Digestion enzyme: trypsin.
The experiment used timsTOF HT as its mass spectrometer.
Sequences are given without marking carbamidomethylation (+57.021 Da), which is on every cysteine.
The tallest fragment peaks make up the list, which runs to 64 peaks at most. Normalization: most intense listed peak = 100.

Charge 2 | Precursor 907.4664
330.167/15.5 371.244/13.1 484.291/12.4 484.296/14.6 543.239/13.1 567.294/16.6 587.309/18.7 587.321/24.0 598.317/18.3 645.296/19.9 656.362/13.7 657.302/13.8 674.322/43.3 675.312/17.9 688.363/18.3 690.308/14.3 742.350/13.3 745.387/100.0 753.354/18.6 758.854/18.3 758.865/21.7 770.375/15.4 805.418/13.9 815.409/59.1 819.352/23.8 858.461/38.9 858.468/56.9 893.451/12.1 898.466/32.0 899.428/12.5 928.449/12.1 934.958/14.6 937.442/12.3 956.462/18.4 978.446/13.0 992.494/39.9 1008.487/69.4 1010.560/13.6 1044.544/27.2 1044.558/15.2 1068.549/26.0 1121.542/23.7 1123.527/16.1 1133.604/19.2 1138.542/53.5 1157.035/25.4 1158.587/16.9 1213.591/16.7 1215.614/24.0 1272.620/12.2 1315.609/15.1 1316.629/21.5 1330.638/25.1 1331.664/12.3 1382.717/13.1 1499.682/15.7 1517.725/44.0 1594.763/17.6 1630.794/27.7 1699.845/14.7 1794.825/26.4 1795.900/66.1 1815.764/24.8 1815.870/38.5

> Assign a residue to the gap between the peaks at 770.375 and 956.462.
The distance between the peaks is 186.087, which fits the residue mass of tryptophan (W), 186.079.

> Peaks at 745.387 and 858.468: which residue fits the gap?
The two peaks differ by 113.081; this matches leucine or isoleucine (L/I), residue mass 113.084.

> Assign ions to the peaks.
371.244	y3
587.309	y5
688.363	y6
745.387	y7
858.468	y8
1044.544	y9
1158.587	y10
1215.614	y11
1330.638	y12
758.865	y13²⁺
815.409	y14²⁺
484.291	b4
770.375	b7
956.462	b8
657.302	y12-NH3²⁺
1499.682	y13-NH3
753.354	b7-NH3
898.466	prec-H2O²⁺

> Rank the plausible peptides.
LALWN(+0.98)GNWIGTSEVPR 0.99

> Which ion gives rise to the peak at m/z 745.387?
m/z 745.387 is assigned as y7, that is, the last 7 residues (GTSEVPR), charge 1+.